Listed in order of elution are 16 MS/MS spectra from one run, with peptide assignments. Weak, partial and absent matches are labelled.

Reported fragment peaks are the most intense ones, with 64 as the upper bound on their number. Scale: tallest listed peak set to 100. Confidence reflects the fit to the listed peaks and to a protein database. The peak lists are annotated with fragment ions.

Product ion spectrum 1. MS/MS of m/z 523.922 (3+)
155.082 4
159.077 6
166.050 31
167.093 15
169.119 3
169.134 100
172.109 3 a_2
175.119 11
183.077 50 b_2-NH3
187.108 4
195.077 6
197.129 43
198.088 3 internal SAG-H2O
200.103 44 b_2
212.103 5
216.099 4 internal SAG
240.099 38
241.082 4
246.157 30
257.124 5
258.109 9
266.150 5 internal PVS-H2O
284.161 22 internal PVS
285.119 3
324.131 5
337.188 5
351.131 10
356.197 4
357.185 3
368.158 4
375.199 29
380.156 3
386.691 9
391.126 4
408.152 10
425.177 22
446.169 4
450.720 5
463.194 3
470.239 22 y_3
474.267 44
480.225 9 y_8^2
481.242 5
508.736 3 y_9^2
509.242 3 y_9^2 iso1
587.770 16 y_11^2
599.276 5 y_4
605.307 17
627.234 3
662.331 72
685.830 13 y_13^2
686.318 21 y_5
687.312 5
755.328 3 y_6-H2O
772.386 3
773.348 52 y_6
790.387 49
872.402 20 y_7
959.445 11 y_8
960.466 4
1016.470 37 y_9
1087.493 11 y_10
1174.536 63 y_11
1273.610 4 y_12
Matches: {"AQPVSAGSVSSEH(cam)EK": 0.70}

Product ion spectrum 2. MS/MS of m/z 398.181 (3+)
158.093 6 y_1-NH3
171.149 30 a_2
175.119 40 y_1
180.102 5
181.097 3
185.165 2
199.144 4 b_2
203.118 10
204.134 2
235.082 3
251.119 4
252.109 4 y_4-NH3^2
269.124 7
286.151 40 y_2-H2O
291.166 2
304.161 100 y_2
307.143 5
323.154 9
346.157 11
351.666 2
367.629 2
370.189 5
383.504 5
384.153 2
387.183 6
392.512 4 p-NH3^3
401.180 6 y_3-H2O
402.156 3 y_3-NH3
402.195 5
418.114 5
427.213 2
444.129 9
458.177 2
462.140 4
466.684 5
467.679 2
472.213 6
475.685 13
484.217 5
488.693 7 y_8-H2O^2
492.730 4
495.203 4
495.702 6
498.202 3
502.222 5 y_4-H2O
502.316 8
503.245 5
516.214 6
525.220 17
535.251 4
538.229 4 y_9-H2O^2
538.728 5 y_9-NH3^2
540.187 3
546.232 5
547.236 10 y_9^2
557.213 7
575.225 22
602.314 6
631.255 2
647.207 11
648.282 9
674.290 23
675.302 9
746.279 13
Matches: {"VVLEGHTDER and a calcium ion in place of two protons (+37.947 Da), position not fixed by the fragments": 0.30}

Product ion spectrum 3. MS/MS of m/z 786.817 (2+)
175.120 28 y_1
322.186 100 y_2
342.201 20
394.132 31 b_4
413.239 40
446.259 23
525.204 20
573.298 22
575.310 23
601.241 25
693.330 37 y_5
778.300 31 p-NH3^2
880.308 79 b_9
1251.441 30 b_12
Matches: {"ANADQGEGDQNEFR plus a sodium ion in place of a proton (+21.982 Da), site not determined": 0.40}

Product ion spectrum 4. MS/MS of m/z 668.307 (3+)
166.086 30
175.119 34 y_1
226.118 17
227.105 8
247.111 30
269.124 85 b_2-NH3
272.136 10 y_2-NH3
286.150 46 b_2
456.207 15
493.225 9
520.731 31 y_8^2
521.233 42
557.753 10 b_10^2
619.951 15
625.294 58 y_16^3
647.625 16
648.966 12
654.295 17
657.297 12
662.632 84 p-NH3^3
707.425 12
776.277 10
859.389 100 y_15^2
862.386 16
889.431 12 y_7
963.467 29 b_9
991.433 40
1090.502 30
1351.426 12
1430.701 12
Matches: {"ERPVATGHDEQSWAQNR with a sodium ion in place of a proton (+21.982 Da); the site is not settled": 0.40}

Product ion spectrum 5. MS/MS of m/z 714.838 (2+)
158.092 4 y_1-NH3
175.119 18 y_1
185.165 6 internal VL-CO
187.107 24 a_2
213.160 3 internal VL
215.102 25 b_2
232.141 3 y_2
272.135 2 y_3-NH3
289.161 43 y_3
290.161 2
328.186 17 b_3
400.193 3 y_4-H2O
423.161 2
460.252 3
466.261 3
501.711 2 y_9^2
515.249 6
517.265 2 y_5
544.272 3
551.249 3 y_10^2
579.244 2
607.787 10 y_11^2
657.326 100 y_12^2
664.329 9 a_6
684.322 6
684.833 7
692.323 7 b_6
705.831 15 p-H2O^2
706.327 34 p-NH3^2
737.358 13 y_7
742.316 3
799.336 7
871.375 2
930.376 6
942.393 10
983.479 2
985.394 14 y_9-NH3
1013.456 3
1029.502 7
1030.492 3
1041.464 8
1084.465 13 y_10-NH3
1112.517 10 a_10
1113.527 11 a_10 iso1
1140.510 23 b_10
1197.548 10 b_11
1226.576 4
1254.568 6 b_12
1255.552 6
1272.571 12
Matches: {"DVLVNEYGVEGGR and a sodium ion in place of a proton (+21.982 Da), position not fixed by the fragments": 0.90}

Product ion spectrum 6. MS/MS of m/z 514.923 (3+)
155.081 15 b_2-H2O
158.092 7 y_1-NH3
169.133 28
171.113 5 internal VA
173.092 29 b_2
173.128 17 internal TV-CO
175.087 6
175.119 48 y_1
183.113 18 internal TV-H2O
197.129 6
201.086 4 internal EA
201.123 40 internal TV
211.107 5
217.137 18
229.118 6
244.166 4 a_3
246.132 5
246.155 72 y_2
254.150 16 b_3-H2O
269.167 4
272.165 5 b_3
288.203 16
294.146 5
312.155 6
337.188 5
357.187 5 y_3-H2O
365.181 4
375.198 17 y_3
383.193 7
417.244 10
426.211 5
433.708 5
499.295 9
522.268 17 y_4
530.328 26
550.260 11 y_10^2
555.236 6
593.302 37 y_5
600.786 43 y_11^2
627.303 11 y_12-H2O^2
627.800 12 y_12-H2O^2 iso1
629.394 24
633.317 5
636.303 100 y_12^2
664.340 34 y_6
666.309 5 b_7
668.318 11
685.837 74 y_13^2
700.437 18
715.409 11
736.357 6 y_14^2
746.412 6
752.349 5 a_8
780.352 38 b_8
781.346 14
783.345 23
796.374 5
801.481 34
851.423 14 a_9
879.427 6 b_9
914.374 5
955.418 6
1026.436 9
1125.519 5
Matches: {"ATVATAENVAAFEAR and a sodium ion in place of a proton (+21.982 Da), position not fixed by the fragments": 0.90}

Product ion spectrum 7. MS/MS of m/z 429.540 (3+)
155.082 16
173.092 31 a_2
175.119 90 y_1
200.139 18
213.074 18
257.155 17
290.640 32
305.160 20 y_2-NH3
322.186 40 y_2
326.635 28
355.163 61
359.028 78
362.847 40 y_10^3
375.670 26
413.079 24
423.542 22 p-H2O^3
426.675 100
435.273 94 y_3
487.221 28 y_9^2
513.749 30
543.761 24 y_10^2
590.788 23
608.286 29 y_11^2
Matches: {"AELGLGASDLFR plus a calcium ion in place of two protons (+37.947 Da), site not determined": 0.90}

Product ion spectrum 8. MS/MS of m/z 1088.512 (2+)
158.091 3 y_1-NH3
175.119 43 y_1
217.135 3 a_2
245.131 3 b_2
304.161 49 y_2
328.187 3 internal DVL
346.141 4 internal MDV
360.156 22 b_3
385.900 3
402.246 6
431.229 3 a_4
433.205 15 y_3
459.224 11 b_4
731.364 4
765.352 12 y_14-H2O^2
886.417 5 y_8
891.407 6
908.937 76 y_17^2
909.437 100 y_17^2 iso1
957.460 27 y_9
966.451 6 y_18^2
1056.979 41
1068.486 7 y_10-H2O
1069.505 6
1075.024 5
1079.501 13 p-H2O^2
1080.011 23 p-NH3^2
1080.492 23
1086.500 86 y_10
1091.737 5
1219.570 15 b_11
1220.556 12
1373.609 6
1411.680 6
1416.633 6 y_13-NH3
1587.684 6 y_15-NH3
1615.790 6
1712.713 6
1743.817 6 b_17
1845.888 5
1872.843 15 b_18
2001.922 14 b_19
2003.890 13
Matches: {"IMDVLGNPIDEAGPIGEEER, carrying a sodium ion in place of a proton (+21.982 Da) at an undetermined site": 0.40}

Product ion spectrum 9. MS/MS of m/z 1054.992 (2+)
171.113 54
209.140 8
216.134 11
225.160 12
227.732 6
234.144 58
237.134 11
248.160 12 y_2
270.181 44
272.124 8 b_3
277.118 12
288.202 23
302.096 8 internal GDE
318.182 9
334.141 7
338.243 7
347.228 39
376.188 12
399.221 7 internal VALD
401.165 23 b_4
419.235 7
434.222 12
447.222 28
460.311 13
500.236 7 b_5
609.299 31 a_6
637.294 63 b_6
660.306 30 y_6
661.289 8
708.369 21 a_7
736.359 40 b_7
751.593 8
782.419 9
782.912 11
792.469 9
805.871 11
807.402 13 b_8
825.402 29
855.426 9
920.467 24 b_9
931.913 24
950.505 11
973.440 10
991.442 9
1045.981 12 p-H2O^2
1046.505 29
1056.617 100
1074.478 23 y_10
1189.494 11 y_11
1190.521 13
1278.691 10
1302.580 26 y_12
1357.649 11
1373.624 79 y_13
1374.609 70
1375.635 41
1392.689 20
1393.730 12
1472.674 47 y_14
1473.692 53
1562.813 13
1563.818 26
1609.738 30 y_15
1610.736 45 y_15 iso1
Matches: {"VGDEVHVALDAVEDGFGETK plus a sodium ion in place of a proton (+21.982 Da), site not determined": 0.90}

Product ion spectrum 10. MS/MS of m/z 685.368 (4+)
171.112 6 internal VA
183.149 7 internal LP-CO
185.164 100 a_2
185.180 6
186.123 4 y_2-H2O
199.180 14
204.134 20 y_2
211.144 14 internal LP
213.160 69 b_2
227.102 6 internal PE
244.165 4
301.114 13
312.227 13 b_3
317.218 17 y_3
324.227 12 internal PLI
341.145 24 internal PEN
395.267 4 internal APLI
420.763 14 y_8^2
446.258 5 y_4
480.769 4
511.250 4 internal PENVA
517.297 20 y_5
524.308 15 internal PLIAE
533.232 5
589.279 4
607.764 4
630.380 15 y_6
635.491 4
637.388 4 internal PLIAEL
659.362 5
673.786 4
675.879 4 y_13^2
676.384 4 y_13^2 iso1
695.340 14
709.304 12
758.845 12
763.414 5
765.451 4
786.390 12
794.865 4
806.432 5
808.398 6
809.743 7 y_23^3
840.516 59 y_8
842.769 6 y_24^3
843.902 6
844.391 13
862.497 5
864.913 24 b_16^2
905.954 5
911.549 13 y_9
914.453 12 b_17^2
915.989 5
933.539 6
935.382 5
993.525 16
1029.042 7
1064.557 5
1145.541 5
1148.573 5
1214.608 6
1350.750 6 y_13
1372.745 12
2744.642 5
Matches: {"VLVADNAAYAHQLPENVAPLIAELGK plus a sodium ion in place of a proton (+21.982 Da), site not determined": 0.40}

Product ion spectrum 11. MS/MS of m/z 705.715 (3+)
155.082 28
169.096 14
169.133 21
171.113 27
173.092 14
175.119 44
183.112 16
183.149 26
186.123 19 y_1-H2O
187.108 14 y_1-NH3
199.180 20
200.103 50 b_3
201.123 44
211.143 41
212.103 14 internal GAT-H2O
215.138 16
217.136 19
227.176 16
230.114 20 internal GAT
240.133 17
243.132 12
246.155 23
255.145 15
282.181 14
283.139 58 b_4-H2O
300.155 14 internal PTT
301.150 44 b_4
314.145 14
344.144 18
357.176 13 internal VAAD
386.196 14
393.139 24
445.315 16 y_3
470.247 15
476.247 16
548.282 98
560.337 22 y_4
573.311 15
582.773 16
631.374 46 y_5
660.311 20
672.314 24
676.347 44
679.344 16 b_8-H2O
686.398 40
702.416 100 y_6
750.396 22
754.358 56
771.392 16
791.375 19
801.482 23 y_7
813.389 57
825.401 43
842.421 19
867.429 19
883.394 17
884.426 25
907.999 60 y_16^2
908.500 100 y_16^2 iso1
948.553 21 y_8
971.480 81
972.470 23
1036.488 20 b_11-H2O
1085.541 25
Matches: {"AGATPPTTLDELFVAADKLK(cam)": 0.25, "AGATPPTTLDELFVAADK(cam)LK": 0.15}

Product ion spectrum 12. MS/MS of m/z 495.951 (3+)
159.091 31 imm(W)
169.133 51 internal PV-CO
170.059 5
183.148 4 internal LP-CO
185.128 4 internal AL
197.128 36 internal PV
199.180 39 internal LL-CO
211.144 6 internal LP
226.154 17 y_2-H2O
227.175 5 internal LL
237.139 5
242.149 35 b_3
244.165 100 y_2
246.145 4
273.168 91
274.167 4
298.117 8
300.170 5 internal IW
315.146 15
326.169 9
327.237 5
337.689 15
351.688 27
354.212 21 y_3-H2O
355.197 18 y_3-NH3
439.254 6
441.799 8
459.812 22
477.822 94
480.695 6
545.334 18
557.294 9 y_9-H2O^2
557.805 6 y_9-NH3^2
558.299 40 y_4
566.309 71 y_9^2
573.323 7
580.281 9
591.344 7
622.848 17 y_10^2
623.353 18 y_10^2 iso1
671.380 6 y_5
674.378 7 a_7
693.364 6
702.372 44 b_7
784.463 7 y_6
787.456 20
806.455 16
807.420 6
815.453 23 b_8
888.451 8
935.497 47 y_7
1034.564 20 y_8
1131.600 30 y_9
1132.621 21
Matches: {"GALLPVELIWQPK plus a sodium ion in place of a proton (+21.982 Da), site not determined": 0.90}

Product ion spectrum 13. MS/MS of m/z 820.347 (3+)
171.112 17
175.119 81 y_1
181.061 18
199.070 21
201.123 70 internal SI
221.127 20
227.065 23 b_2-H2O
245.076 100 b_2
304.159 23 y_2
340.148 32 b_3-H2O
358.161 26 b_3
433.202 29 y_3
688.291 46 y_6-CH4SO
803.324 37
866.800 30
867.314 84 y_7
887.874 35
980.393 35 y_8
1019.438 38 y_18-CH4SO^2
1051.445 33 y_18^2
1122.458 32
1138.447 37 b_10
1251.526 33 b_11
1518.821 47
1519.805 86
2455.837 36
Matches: {"EDLAEQSIDDLLDIDGM(ox)DEER and a sodium ion in place of a proton (+21.982 Da), position not fixed by the fragments": 0.40}

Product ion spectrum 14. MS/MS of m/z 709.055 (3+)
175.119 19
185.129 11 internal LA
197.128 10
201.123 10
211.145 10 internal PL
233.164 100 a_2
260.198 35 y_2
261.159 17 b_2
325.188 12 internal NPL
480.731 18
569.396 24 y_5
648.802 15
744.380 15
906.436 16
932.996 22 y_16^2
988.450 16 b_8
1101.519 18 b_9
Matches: {"LFQDYDLALLEVNPLVIK with a sodium ion in place of a proton (+21.982 Da) (unlocalised)": 0.40}

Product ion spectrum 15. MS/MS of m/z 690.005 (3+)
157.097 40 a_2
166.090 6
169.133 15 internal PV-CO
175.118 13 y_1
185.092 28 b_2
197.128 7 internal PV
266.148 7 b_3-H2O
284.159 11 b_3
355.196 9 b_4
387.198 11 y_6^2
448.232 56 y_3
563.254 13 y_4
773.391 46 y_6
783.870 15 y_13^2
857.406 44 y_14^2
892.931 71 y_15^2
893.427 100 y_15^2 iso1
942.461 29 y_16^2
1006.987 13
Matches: {"SPVAFLEALSEEPLDWSR plus a sodium ion in place of a proton (+21.982 Da), site not determined": 0.40}

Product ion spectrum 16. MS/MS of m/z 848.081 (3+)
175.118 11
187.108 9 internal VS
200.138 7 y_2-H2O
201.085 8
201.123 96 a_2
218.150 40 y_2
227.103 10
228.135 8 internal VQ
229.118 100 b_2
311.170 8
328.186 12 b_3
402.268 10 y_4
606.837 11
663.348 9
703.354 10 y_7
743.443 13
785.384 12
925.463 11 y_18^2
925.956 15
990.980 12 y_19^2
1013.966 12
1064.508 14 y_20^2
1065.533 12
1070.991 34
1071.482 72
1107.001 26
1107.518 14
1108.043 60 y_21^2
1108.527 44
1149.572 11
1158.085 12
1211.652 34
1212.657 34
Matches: {"DLVSFMTSGPVVVQVLEGEDAIAK + a calcium ion in place of two protons (+37.947 Da) (site open)": 0.40}

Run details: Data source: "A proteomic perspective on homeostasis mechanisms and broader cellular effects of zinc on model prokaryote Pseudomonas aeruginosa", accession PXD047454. The analysed material came from Pseudomonas aeruginosa PAO1. Cell pellets lysed in HEPES/SDS, benzonase, DTT/iodoacetamide, magnetic bead (SP3-like) clean-up, trypsin digestion; C18 nanoLC 240-min gradient on Q Exactive, DDA top10 and DIA 24 m/z windows. The sample: material: cells; medium: M9 minimal medium; time: 16 h (mid-log phase). Protease used: trypsin. The instrument was Q Exactive.